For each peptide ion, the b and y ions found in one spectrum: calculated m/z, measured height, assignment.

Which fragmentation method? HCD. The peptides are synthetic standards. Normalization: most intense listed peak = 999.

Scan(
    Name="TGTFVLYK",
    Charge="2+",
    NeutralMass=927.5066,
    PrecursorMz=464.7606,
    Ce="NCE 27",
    mz=np.array([147.113, 159.076, 260.124, 310.176, 335.202, 385.726, 407.193, 423.260, 506.261, 522.329, 619.345, 669.397, 770.445, 827.466]),
    intensity=np.array([450, 849, 270, 759, 100, 120, 40, 719, 60, 869, 20, 999, 899, 729]),
    ann=["y1", "b2", "b3", "y2", "y5++", "y6++", "b4", "y3", "b5", "y4", "b6", "y5", "y6", "y7"]
)

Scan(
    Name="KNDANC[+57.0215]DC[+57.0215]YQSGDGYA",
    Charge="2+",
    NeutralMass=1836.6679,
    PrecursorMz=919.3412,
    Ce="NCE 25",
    mz=np.array([243.145, 253.118, 310.140, 358.172, 425.167, 429.209, 482.188, 489.674, 543.252, 569.220, 571.206, 635.235, 678.751, 697.279, 703.283, 707.262, 764.775, 793.286, 818.310, 860.342, 874.817, 978.340, 1020.373, 1135.400, 1141.404, 1269.462, 1295.430, 1356.494, 1409.473, 1413.516, 1528.543]),
    intensity=np.array([90, 539, 240, 140, 110, 290, 310, 20, 280, 879, 60, 240, 280, 450, 330, 60, 460, 999, 480, 210, 749, 470, 80, 40, 629, 859, 40, 250, 40, 70, 40]),
    ann=["b2", "y2", "y3", "b3", "y4", "b4", "y5", "b8++", "b5", "y6", "b9++", "b10++", "b11++", "y7", "b6", "b12++", "b13++", "b14++", "b7", "y8", "b15++", "b8", "y9", "y10", "b9", "b10", "y11", "b11", "y12", "b12", "b13"]
)

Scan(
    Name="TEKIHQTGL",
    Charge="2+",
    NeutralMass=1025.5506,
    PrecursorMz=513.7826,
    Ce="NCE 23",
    mz=np.array([132.102, 189.123, 231.098, 290.171, 359.193, 369.201, 398.737, 418.230, 419.725, 448.235, 463.259, 472.277, 555.289, 609.336, 668.373, 737.394, 796.468, 838.442, 895.463, 925.510]),
    intensity=np.array([70, 210, 639, 470, 210, 160, 599, 470, 929, 769, 240, 360, 609, 749, 400, 659, 999, 140, 50, 80]),
    ann=["y1", "y2", "b2", "y3", "b3", "b6++", "y7++", "y4", "b7++", "b8++", "y8++", "b4", "y5", "b5", "y6", "b6", "y7", "b7", "b8", "y8"]
)

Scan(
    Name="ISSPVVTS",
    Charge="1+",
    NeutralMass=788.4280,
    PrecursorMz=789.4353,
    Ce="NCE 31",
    mz=np.array([201.123, 288.155, 306.166, 385.208, 484.277, 502.287, 583.345, 589.319, 684.393]),
    intensity=np.array([300, 160, 210, 260, 979, 999, 200, 170, 170]),
    ann=["b2", "b3", "y3", "b4", "b5", "y5", "b6", "y6", "b7"]
)

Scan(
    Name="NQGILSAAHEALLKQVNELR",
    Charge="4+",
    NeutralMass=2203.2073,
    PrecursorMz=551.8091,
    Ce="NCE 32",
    mz=np.array([175.119, 243.109, 266.148, 288.203, 300.130, 379.711, 413.214, 417.246, 443.759, 483.944, 500.301, 507.623, 526.298, 531.289, 556.843, 560.313, 592.362, 598.007, 613.330, 630.357, 635.702, 654.709, 656.883, 725.412, 758.416, 760.931, 787.936, 796.449, 839.965, 886.510, 896.507, 999.595, 1112.679, 1183.716, 1312.758]),
    intensity=np.array([130, 649, 10, 450, 230, 60, 40, 90, 210, 190, 90, 130, 60, 579, 70, 929, 300, 929, 10, 599, 130, 320, 320, 390, 719, 330, 30, 390, 999, 280, 509, 110, 60, 80, 70]),
    ann=["y1", "b2", "y4++", "y2", "b3", "y6++", "b4", "y3", "y7++", "y12+++", "y8++", "y13+++", "b5", "y4", "y9++", "y15+++", "y10++", "y16+++", "b6", "y5", "y17+++", "y18+++", "y11++", "y12++", "y6", "y13++", "b15++", "y14++", "y15++", "y7", "y16++", "y8", "y9", "y10", "y11"]
)

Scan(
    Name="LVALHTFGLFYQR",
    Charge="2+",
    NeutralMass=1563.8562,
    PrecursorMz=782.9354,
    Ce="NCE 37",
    mz=np.array([175.119, 213.160, 284.197, 613.309, 726.393, 782.456, 783.415, 930.483, 1031.531, 1168.590, 1352.711]),
    intensity=np.array([370, 799, 549, 120, 120, 160, 370, 719, 999, 689, 160]),
    ann=["y1", "b2", "b3", "y4", "y5", "b7", "y6", "y7", "y8", "y9", "y11"]
)

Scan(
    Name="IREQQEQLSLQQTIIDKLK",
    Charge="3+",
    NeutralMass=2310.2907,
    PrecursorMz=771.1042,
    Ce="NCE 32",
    mz=np.array([147.113, 260.197, 270.192, 328.180, 388.292, 392.701, 399.235, 456.730, 479.800, 503.319, 513.272, 527.294, 543.830, 556.788, 600.372, 613.330, 616.403, 643.888, 655.352, 677.360, 729.487, 741.389, 764.459, 784.395, 791.913, 830.535, 848.455, 912.453, 958.593, 1025.537, 1026.558, 1083.100, 1086.652, 1112.569, 1199.736, 1225.654, 1286.768, 1353.712, 1399.852, 1481.771, 1695.902]),
    intensity=np.array([200, 180, 120, 90, 390, 370, 60, 519, 779, 410, 250, 250, 80, 300, 120, 90, 519, 110, 400, 50, 410, 80, 80, 639, 70, 749, 20, 999, 769, 500, 220, 50, 430, 539, 200, 430, 290, 200, 60, 30, 30]),
    ann=["y1", "y2", "b2", "b5++", "y3", "b6++", "b3", "b7++", "y8++", "y4", "b8++", "b4", "y9++", "b9++", "y10++", "b10++", "y5", "y11++", "b5", "b11++", "y6", "b12++", "y13++", "b6", "b13++", "y7", "b14++", "b7", "y8", "b8", "b17++", "b18++", "y9", "b9", "y10", "b10", "y11", "b11", "y12", "b12", "b14"]
)

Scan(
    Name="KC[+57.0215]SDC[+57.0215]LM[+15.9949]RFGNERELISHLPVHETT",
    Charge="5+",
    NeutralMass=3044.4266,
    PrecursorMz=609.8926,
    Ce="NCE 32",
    mz=np.array([120.066, 221.113, 244.111, 289.133, 342.172, 376.165, 398.714, 467.243, 487.215, 491.192, 510.759, 567.301, 586.283, 600.592, 638.287, 675.982, 683.336, 704.992, 750.679, 761.383, 788.373, 796.420, 853.747, 1056.985, 1125.514]),
    intensity=np.array([455, 278, 13, 89, 215, 25, 51, 25, 341, 89, 13, 25, 101, 25, 101, 164, 999, 847, 392, 38, 139, 114, 63, 101, 51]),
    ann=["y1", "y2", "y4++", "b2", "y6++", "b3", "y7++", "y8++", "y4", "b4", "y9++", "y10++", "y5", "b14+++", "b15+++", "b16+++", "y6", "b17+++", "b18+++", "y19+++", "b19+++", "y7", "b21+++", "b17++", "b18++"]
)